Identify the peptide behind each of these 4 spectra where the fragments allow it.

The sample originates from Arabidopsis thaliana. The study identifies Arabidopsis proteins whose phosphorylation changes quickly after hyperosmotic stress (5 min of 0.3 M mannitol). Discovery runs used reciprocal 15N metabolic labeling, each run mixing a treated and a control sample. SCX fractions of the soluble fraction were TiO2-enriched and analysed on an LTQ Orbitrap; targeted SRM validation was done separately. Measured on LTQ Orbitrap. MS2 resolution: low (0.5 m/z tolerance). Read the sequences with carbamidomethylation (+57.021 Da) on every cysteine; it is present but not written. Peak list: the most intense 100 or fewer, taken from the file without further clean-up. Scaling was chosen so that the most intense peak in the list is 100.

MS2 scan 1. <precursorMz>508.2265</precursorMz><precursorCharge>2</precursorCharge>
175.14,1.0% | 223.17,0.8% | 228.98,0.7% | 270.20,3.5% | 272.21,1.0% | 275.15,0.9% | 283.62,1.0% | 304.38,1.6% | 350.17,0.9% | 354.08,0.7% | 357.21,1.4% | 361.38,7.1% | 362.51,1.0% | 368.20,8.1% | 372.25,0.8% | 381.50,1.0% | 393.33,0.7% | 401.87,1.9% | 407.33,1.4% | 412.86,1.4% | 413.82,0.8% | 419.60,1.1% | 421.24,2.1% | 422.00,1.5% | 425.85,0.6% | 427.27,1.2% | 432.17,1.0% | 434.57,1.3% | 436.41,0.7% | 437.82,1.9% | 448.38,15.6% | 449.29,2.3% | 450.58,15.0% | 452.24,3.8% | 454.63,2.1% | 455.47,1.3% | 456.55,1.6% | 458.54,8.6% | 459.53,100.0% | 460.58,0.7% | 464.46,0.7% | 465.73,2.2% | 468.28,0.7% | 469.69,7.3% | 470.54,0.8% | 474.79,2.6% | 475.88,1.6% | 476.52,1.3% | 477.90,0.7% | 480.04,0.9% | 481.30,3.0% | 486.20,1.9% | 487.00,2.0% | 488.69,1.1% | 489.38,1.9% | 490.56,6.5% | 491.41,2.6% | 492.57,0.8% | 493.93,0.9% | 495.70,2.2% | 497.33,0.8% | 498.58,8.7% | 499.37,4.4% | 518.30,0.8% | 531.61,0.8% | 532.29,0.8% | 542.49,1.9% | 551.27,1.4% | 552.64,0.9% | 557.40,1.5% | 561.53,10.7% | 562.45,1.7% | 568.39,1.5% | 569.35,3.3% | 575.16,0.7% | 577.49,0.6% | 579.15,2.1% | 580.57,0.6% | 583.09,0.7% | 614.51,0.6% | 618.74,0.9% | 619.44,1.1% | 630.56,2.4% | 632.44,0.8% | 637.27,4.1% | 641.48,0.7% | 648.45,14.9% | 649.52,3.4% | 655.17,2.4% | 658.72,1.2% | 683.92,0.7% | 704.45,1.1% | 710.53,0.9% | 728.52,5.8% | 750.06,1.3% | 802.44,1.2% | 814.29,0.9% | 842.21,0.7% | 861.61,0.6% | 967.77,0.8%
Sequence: S[Phospho]SISLSGER 0.55; or SS[Phospho]ISLSGER 0.40
The doubt is over which residue is modified.
Observed mass: 1014.438 Da
Fragment annotation for the first candidate: y3 at 361.38 | y4 at 448.38 | y5 at 561.53 | y6 at 648.45 | b3 at 368.20 | y6-H2O at 630.56 | b3-H3PO4 at 270.20 | b6-H2O at 637.27 | p-H3PO4^2+ at 459.53 | y3 M+1 at 362.51 | y4 M+1 at 449.29 | y5 M+1 at 562.45 | y6 M+1 at 649.52

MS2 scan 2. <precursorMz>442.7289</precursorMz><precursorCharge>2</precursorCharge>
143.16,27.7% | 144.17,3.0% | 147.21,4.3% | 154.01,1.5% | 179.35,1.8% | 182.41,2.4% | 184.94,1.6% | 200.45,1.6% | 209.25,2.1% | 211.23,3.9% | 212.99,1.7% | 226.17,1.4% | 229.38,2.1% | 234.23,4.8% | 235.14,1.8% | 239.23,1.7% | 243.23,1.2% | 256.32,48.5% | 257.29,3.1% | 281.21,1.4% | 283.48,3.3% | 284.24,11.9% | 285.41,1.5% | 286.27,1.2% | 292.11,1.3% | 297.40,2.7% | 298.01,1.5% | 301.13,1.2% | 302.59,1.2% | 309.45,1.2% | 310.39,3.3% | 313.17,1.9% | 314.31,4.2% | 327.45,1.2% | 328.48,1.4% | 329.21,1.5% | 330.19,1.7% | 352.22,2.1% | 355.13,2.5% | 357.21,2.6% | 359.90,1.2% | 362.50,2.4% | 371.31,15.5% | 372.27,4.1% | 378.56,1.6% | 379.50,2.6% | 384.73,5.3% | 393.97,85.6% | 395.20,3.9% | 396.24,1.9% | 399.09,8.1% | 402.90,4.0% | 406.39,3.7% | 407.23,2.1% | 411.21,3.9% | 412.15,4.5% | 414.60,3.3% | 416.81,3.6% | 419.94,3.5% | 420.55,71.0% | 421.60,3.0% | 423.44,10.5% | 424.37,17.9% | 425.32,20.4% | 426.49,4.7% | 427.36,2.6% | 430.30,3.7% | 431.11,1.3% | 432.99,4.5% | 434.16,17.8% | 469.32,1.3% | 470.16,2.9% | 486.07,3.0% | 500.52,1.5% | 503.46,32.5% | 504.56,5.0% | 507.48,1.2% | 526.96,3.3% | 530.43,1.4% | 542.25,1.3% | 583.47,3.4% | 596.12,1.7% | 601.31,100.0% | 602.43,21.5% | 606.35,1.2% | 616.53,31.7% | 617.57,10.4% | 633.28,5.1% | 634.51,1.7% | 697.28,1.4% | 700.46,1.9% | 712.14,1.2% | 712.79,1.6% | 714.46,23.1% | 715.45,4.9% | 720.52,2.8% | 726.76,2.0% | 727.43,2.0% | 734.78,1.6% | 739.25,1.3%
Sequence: ALVS[Phospho]TVSK 0.80; or ALVST[Phospho]VSK 0.15
The doubt is over which residue is modified.
Observed mass: 883.443 Da
Fragment annotation for the first candidate: y1 at 147.21 | y2 at 234.23 | y5 at 601.31 | b3 at 284.24 | y5-H3PO4 at 503.46 | b6-H2O at 633.28 | a3 at 256.32 | p-H3PO4^2+ at 393.97 | y5-H3PO4 M+1 at 504.56

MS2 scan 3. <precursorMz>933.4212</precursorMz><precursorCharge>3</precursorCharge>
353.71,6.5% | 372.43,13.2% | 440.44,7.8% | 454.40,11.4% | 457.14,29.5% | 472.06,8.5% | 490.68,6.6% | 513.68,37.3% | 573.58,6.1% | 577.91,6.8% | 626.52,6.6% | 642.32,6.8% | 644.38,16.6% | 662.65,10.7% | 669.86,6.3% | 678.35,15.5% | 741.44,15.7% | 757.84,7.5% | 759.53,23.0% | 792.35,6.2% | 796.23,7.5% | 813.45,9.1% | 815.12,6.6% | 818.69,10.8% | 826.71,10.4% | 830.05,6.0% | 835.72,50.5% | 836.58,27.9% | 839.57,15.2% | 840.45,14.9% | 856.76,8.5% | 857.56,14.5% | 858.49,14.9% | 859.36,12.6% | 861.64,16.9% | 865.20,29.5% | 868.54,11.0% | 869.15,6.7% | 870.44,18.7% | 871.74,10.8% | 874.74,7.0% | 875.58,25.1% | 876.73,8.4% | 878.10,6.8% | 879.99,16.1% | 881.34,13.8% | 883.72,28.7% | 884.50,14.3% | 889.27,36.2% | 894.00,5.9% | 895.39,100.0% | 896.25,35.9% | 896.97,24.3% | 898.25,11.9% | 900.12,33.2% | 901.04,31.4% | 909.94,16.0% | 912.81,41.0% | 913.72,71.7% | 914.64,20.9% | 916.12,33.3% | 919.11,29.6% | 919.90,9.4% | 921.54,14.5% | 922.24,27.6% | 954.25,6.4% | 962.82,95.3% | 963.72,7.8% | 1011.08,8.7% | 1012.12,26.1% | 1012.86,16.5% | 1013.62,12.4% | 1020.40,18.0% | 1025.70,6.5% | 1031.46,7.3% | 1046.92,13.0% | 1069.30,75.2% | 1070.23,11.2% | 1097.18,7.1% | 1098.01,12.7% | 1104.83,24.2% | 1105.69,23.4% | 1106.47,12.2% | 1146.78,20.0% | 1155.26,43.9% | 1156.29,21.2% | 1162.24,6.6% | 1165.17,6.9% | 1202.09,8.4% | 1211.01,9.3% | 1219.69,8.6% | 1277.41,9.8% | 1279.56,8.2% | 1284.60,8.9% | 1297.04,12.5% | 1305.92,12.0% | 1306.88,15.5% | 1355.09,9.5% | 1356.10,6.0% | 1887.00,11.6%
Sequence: TSGDETANVSS[Phospho]PSMAEELPEQSVPKK 0.70; or TSGDETANVS[Phospho]SPSMAEELPEQSVPKK 0.25
The doubt is over which residue is modified.
Observed mass: 2797.242 Da
Fragment annotation for the first candidate: y3 at 372.43 | y8 at 912.81 | y8^2+ at 457.14 | y9 at 1025.70 | y9^2+ at 513.68 | y10^2+ at 577.91 | y12 at 1355.09 | y12^2+ at 678.35 | y15^2+ at 835.72 | y16^2+ at 919.11 | y17^2+ at 962.82 | y18^2+ at 1012.12 | y19^2+ at 1069.30 | y20^2+ at 1104.83 | y21^2+ at 1155.26 | y22^2+ at 1219.69 | y23^2+ at 1277.41 | y24^2+ at 1305.92 | y25^3+ at 900.12 | b7 at 662.65 | b9 at 875.58 | b18 at 1887.00 | y17-H3PO4^2+ at 913.72 | y19-H3PO4^2+ at 1020.40 | y22-H2O^2+ at 1211.01 | b6-H2O at 573.58 | b7-H2O at 644.38 | b8-NH3 at 759.53 | b9-H2O at 857.56 | b9-NH3 at 858.49 | b11-H3PO4 at 1031.46 | b9 M+1 at 876.73 | y12 M+1 at 1356.10

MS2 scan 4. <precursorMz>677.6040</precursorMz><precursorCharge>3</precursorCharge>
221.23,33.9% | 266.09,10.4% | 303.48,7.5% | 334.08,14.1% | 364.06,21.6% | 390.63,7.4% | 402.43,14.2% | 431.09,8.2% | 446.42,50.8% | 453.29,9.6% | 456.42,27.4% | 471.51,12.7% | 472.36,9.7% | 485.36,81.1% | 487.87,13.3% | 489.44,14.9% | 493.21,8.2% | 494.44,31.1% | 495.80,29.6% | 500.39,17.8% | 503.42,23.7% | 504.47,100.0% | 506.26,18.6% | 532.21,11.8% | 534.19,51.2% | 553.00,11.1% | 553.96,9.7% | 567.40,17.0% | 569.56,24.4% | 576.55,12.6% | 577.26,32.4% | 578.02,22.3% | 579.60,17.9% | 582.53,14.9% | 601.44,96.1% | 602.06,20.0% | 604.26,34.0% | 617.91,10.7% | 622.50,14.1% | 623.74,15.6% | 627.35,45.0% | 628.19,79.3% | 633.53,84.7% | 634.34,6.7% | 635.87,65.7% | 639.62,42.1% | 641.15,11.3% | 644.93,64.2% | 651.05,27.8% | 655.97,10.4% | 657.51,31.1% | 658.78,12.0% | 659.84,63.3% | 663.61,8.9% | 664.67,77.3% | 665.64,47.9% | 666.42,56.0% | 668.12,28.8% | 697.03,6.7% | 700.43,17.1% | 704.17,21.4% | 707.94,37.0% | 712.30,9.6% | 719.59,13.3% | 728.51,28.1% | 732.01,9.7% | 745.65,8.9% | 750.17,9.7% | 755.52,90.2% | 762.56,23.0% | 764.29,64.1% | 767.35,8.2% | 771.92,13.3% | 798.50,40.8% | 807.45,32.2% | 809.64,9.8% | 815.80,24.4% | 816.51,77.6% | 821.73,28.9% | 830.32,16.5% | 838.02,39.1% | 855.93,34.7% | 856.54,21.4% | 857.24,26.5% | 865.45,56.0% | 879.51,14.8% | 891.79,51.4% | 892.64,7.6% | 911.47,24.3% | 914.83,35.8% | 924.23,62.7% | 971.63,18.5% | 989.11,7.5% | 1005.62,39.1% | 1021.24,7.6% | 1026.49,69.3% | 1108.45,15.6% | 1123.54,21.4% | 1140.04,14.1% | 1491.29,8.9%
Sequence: ANSESSSS[Phospho]PVNEEENSQR 0.70; or ANSESS[Phospho]SSPVNEEENSQR 0.10; or ANSESSS[Phospho]SPVNEEENSQR 0.10
The doubt is over which residue is modified.
Observed mass: 2029.790 Da
Fragment annotation for the first candidate: y2 at 303.48 | y3 at 390.63 | y4 at 504.47 | y5 at 633.53 | y6 at 762.56 | y7 at 891.79 | y7^2+ at 446.42 | y8 at 1005.62 | y8^2+ at 503.42 | y9^2+ at 553.00 | y10^2+ at 601.44 | y12^2+ at 728.51 | y13^2+ at 771.92 | y14^2+ at 815.80 | b4 at 402.43 | b5 at 489.44 | b6 at 576.55 | b7 at 663.61 | b8 at 830.32 | b10 at 1026.49 | b14^2+ at 764.29 | b15^2+ at 821.73 | b13-H3PO4^2+ at 651.05 | b14-H2O^2+ at 755.52 | y5 M+1 at 634.34 | y7 M+1 at 892.64